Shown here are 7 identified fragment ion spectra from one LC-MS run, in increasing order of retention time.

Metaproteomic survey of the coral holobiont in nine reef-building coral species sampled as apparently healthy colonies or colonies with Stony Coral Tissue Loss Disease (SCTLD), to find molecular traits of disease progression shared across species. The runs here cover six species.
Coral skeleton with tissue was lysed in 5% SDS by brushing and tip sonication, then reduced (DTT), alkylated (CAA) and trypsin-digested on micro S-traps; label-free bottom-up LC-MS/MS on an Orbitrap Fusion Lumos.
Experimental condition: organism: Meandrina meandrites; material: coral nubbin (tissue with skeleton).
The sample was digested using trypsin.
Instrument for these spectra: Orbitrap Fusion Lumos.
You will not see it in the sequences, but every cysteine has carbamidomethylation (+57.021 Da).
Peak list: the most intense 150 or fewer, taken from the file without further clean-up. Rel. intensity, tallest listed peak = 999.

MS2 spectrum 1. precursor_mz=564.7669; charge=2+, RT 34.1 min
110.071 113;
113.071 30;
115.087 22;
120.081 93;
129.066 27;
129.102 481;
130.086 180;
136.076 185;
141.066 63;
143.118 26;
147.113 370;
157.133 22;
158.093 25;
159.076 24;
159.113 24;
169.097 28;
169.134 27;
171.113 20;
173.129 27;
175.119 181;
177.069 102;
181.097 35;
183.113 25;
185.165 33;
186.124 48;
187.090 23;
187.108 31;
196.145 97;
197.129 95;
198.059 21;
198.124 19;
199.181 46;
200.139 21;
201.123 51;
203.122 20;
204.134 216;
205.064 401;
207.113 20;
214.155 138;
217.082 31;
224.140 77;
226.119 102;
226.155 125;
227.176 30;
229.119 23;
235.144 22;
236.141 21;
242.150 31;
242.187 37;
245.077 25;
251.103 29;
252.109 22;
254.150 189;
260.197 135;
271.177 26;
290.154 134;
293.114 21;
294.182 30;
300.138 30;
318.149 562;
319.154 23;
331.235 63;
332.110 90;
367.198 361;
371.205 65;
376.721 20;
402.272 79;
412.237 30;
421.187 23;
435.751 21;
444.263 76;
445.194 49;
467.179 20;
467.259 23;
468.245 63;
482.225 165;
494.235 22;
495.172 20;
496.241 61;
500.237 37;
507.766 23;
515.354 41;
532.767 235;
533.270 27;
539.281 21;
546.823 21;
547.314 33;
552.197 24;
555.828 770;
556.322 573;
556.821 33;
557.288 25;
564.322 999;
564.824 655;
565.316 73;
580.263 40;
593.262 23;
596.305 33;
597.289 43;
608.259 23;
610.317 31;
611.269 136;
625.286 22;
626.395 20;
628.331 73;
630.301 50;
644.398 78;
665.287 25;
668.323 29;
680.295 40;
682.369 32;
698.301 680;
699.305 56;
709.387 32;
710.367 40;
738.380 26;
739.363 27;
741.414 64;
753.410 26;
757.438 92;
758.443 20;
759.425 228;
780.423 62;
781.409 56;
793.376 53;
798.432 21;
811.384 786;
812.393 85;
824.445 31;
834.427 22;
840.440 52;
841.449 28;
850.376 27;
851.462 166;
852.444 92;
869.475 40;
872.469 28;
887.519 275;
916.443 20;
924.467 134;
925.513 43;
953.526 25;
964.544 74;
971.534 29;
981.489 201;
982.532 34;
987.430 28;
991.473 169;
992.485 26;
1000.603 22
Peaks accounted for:
147.11	y1
204.13	y2
367.20	y3
482.23	y4
611.27	y5
698.30	y6
811.38	y7
924.47	y8
981.49	y9
205.06	b2
318.15	b3
129.10	y1-H2O
130.09	y1-NH3
186.12	y2-H2O
187.11	y2-NH3
593.26	y5-H2O
680.30	y6-H2O
793.38	y7-H2O
141.07	b2-CH4SO
254.15	b3-CH4SO
300.14	b3-H2O
177.07	a2
290.15	a3
532.77	precursor-CH4SO^2
143.12	int(GL-CO)
171.11	int(GL)
173.13	int(LS-CO)
183.11	int(LS-H2O)
199.18	int(LL-CO)
201.12	int(LS)
217.08	int(SE)
227.18	int(LL)
245.08	int(ED)
332.11	int(SED)
445.19	int(LSED)
495.17	int(SEDY)
136.08	immonium Y
319.15	b3+i
533.27	precursor-CH4SO^2+i
699.31	y6+i
812.39	y7+i
Ranking:
- M[Oxidation]GLLSEDYGK	99%
Modifications: oxidation on M1 | Elemental formula: C48H77N11O18S | Bond coverage: 9 of 9

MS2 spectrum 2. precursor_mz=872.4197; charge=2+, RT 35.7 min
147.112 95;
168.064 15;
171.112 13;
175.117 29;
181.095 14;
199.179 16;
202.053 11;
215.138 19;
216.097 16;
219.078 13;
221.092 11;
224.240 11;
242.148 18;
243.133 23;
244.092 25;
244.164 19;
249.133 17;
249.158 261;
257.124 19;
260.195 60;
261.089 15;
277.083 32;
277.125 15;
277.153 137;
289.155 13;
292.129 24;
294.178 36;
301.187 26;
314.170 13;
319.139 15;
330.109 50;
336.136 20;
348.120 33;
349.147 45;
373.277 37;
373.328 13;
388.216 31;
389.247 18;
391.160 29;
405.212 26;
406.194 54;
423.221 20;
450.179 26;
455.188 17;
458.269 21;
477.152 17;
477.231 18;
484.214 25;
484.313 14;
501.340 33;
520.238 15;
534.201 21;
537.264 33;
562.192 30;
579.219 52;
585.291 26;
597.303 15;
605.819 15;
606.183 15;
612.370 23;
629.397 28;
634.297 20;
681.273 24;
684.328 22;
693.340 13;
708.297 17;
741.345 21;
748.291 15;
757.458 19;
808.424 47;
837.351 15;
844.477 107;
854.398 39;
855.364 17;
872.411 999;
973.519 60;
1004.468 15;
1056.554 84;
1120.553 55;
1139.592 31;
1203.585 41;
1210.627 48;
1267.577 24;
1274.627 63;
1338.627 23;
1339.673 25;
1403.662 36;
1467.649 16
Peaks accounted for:
147.11	y1
260.20	y2
373.28	y3
501.34	y4
629.40	y5
757.46	y6
844.48	y7
973.52	y8
1120.55	y9
1267.58	y10
634.30	y10^2
1338.63	y11
1467.65	y12
277.15	b2
406.19	b3
477.23	b4
484.31	y4-NH3
612.37	y5-NH3
1056.55	y9-CH4SO
1274.63	y11-CH4SO
249.16	a2
872.41	precursor^2
314.17	int(LEA)
330.11	int(EAM[Oxidation]-H2O)
348.12	int(EAM[Oxidation])
Ranking:
- YLEAM[Oxidation]M[Oxidation]ESQQQLIK	99%
Modifications: oxidation on M5 and oxidation on M6 | Elemental formula: C74H122N18O26S2 | Bond coverage: 12 of 13

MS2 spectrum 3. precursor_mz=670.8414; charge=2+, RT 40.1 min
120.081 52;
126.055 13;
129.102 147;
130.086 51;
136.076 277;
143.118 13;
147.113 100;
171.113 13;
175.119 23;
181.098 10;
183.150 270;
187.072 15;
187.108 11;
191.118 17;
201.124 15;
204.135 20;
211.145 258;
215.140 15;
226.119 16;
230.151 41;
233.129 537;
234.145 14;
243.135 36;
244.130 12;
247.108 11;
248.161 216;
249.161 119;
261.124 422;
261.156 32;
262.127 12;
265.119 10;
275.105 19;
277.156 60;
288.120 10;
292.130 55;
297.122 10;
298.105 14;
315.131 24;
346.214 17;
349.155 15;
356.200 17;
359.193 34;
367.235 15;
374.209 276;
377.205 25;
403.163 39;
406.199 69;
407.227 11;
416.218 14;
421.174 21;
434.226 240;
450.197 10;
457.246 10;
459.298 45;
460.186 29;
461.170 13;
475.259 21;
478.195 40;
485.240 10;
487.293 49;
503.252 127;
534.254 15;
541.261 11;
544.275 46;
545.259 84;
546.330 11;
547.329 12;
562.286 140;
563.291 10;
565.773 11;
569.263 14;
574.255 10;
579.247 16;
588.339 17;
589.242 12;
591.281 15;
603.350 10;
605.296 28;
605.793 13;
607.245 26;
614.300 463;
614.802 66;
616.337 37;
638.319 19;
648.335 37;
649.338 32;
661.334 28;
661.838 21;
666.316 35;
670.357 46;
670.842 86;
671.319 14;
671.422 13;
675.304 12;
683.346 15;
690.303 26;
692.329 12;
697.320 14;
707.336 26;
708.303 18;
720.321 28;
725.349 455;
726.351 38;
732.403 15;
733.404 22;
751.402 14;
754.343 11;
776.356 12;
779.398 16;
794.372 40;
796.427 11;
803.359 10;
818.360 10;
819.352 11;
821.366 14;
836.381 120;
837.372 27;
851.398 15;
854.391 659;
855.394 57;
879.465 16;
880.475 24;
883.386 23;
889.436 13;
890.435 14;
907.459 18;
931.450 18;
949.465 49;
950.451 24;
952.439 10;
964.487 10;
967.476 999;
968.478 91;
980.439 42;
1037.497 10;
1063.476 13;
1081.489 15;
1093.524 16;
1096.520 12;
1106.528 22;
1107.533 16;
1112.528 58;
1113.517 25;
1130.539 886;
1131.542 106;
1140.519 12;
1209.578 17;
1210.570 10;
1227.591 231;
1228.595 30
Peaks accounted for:
147.11	y1
248.16	y2
377.21	y3
434.23	y4
562.29	y5
725.35	y6
854.39	y7
967.48	y8
1130.54	y9
565.77	y9^2
1227.59	y10
614.30	y10^2
211.15	b2
374.21	b3
487.29	b4
616.34	b5
779.40	b6
907.46	b7
964.49	b8
1093.52	b9
129.10	y1-H2O
130.09	y1-NH3
230.15	y2-H2O
359.19	y3-H2O
416.22	y4-H2O
544.28	y5-H2O
545.26	y5-NH3
707.34	y6-H2O
836.38	y7-H2O
837.37	y7-NH3
949.47	y8-H2O
950.45	y8-NH3
1112.53	y9-H2O
1113.52	y9-NH3
1209.58	y10-H2O
605.30	y10-H2O^2
356.20	b3-H2O
890.44	b7-NH3
183.15	a2
346.21	a3
459.30	a4
588.34	a5
751.40	a6
879.47	a7
670.84	precursor^2
187.07	int(GE)
215.14	int(IE-CO)
233.13	int(PY-CO)
243.14	int(IE)
249.16	int(YI-CO)
261.12	int(PY)
277.16	int(YI)
288.12	int(GET)
292.13	int(YQ)
297.12	int(QGE-H2O)
315.13	int(QGE)
349.16	int(YQG)
403.16	int(EYQ-H2O)
406.20	int(YIE)
421.17	int(EYQ)
478.20	int(EYQG)
503.25	int(PYIE)
534.25	int(IEYQ)
569.26	int(YIEY)
666.32	int(PYIEY)
794.37	int(PYIEYQ)
136.08	immonium Y
262.13	int(PY)+i
563.29	y5+i
605.79	y10-H2O^2+i
614.80	y10^2+i
726.35	y6+i
855.39	y7+i
968.48	y8+i
1131.54	y9+i
1228.60	y10+i
Ranking:
- LPYIEYQGETK	99%
Modifications: none | Elemental formula: C62H93N13O20 | Bond coverage: 10 of 10

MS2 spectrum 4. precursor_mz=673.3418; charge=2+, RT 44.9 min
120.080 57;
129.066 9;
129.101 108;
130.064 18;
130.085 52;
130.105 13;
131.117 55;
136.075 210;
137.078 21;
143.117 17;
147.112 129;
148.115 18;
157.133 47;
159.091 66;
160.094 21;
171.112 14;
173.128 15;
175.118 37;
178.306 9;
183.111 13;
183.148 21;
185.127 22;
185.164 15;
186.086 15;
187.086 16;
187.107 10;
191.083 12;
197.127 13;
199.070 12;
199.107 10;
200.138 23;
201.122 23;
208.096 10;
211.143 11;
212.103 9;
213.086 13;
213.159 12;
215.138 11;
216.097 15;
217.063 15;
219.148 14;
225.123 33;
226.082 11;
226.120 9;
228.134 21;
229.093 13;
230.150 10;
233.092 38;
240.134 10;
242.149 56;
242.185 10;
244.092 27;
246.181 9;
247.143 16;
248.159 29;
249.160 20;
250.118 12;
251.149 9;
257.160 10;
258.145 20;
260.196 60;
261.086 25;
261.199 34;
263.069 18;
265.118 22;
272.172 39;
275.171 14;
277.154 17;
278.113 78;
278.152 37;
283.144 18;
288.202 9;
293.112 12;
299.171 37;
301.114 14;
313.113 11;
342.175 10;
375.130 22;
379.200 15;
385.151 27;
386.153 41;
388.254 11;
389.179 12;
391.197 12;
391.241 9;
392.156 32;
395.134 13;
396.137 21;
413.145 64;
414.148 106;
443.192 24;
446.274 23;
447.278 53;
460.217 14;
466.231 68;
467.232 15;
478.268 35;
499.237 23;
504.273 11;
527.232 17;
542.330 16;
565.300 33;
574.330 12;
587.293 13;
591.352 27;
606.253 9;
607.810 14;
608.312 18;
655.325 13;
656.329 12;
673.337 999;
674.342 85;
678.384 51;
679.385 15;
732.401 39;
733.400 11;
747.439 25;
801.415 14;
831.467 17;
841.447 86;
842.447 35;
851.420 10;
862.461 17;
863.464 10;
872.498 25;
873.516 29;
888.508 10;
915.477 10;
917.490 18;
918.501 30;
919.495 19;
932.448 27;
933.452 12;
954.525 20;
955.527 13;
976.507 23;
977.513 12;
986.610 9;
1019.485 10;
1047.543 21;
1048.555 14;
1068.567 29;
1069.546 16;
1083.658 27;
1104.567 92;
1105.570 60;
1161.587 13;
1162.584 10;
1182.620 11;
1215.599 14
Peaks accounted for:
147.11	y1
248.16	y2
379.20	y3
466.23	y4
565.30	y5
678.38	y6
841.45	y7
954.53	y8
1068.57	y9
1182.62	y10
278.11	b2
392.16	b3
129.10	y1-H2O
130.09	y1-NH3
230.15	y2-H2O
261.09	b2-NH3
375.13	b3-NH3
250.12	a2
342.18	int(NNL)
391.20	int(NLY)
136.08	immonium Y
130.11	y1-H2O+i
137.08	immonium Y+i
148.12	y1+i
467.23	y4+i
679.39	y6+i
842.45	y7+i
955.53	y8+i
Ranking:
- YNNLYLVSMTK	90%
Modifications: none | Elemental formula: C61H96N14O18S | Bond coverage: 10 of 10

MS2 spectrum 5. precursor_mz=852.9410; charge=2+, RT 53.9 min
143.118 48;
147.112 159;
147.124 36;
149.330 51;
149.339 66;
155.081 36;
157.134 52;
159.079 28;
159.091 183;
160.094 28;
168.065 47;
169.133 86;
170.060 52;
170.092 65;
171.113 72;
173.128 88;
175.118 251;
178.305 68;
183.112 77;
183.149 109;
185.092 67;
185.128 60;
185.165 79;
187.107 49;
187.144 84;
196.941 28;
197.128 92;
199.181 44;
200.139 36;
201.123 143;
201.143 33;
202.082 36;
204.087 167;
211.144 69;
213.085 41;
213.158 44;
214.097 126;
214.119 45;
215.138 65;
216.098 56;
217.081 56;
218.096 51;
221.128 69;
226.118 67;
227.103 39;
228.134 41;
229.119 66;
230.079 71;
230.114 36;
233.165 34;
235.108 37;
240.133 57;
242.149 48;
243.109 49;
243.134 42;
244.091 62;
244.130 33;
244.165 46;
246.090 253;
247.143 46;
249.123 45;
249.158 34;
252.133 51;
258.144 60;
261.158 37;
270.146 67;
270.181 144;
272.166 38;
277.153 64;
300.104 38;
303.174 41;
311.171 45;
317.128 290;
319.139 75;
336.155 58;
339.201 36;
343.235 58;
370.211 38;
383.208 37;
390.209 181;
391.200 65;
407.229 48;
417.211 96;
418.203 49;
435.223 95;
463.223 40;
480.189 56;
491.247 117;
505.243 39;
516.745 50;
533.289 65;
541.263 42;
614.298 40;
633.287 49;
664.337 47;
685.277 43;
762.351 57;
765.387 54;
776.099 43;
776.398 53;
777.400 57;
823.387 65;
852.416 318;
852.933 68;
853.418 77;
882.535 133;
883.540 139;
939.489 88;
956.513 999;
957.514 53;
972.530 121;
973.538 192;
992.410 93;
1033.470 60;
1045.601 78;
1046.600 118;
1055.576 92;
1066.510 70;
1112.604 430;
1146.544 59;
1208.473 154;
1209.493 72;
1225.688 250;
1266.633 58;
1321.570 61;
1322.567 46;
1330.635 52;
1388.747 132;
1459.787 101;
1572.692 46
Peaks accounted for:
175.12	y1
303.17	y3
390.21	y4
633.29	y6
956.51	y9
1055.58	y10
1112.60	y11
1225.69	y12
1388.75	y13
1459.79	y14
246.09	b2
317.13	b3
480.19	b4
939.49	y9-NH3
300.10	b3-NH3
218.10	a2
852.93	precursor^2
216.10	int(SGA)
270.18	int(LGV)
957.51	y9+i
Ranking:
- NMAYLGVPILQDSGAR	99%
Modifications: none | Elemental formula: C74H121N21O23S | Bond coverage: 10 of 15

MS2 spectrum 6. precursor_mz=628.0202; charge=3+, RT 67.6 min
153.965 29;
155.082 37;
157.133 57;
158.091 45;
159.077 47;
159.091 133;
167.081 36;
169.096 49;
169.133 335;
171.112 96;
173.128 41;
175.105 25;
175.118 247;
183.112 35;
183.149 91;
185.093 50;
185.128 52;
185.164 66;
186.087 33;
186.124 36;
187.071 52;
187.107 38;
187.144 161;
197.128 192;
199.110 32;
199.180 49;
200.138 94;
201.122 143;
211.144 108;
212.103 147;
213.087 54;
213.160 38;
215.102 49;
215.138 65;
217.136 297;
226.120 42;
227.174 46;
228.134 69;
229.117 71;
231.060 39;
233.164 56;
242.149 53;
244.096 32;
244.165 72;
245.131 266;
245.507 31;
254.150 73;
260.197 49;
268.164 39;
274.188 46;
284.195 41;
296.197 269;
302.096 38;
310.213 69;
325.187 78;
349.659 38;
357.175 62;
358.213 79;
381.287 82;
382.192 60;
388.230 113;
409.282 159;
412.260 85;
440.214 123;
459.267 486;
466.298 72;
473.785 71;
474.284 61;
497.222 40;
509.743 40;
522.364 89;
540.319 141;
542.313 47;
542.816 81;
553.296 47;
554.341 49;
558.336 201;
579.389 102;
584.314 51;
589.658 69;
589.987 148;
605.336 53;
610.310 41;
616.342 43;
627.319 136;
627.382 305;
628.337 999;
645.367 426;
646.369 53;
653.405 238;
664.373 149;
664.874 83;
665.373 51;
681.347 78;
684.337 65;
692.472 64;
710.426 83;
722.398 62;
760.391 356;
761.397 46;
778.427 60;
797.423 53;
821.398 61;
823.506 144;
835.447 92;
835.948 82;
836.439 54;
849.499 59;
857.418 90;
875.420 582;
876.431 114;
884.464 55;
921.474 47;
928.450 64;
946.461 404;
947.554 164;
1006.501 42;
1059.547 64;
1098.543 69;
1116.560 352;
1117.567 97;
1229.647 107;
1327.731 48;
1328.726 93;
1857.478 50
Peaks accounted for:
175.12	y1
274.19	y2
388.23	y3
459.27	y4
558.34	y5
645.37	y6
760.39	y7
875.42	y8
946.46	y9
1059.55	y10
1116.56	y11
1229.65	y12
1328.73	y13
245.13	b2
358.21	b3
554.34	b5
653.41	b6
823.51	b8
158.09	y1-NH3
857.42	y8-H2O
928.45	y9-H2O
1098.54	y11-H2O
217.14	a2
157.13	int(LA-CO)
159.08	int(AD-CO)
169.10	int(SV-H2O)
169.13	int(PV-CO)
171.11	int(IG)
183.15	int(LP-CO)
185.13	int(LA)
185.16	int(VI-CO)
186.09	int(AN)
187.07	int(AD)
187.11	int(SV)
197.13	int(PV)
211.14	int(LP)
213.16	int(VI)
231.06	int(DD)
242.15	int(GLA)
284.20	int(IGL)
296.20	int(PVV)
302.10	int(ADD)
310.21	int(LPV)
357.18	int(GLAD)
409.28	int(LPVV)
466.30	int(PVVIG)
579.39	int(PVVIGL)
646.37	y6+i
761.40	y7+i
876.43	y8+i
1117.57	y11+i
Ranking:
- LMLPVVIGLADDSVANVR	99%
Modifications: none | Elemental formula: C83H144N22O25S | Bond coverage: 15 of 17

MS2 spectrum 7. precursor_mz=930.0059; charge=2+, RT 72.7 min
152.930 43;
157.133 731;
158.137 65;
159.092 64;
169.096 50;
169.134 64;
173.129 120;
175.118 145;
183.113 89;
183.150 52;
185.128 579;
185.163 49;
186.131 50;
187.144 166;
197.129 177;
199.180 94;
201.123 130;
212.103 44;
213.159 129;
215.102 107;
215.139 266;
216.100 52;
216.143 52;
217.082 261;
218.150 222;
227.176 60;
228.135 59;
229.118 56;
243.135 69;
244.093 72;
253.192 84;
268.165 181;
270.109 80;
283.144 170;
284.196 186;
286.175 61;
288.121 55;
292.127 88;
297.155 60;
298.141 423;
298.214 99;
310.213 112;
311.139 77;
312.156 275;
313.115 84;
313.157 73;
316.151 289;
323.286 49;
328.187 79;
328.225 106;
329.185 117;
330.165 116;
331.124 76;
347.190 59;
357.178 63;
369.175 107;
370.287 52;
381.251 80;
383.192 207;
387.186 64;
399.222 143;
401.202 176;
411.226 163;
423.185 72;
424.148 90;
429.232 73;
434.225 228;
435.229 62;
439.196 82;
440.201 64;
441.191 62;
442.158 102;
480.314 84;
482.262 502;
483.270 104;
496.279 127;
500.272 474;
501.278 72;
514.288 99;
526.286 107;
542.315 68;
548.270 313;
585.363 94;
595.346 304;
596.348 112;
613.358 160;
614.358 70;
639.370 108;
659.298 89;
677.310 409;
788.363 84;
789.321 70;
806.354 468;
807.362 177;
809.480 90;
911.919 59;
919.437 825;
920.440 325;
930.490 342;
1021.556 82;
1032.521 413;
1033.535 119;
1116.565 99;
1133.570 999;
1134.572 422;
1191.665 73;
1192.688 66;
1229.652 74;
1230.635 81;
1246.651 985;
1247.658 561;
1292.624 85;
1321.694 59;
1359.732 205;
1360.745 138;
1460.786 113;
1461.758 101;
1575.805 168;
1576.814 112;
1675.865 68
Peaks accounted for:
218.15	y2
347.19	y3
434.23	y4
548.27	y5
677.31	y6
806.35	y7
919.44	y8
1032.52	y9
1133.57	y10
1246.65	y11
1359.73	y12
1460.79	y13
1575.81	y14
185.13	b2
284.20	b3
399.22	b4
500.27	b5
613.36	b6
201.12	y2-NH3
329.19	y3-H2O
330.17	y3-NH3
659.30	y6-H2O
789.32	y7-NH3
482.26	b5-H2O
595.35	b6-H2O
809.48	b8-H2O
157.13	a2
585.36	a6
185.16	int(IV-CO)
187.14	int(TI-CO)
197.13	int(TI-H2O)
199.18	int(II-CO)
213.16	int(IV)
215.10	int(VD)
215.14	int(TI)
216.10	int(EN-CO)
217.08	int(DT)
227.18	int(II)
243.14	int(IE)
244.09	int(EN)
270.11	int(SEA-H2O)
288.12	int(SEA)
298.14	int(VDT-H2O)
310.21	int(TII-H2O)
313.12	int(ENS-H2O)
316.15	int(VDT)
328.19	int(IVD)
328.23	int(TII)
331.12	int(ENS)
429.23	int(IVDT)
158.14	a2+i
186.13	b2+i
216.14	int(TI)+i
435.23	y4+i
483.27	b5-H2O+i
501.28	b5+i
596.35	b6-H2O+i
614.36	b6+i
807.36	y7+i
920.44	y8+i
1134.57	y10+i
1247.66	y11+i
1360.75	y12+i
1576.81	y14+i
Ranking:
- AIVDTIITIIEENSEAK	99%
Modifications: none | Elemental formula: C81H139N19O30 | Bond coverage: 14 of 16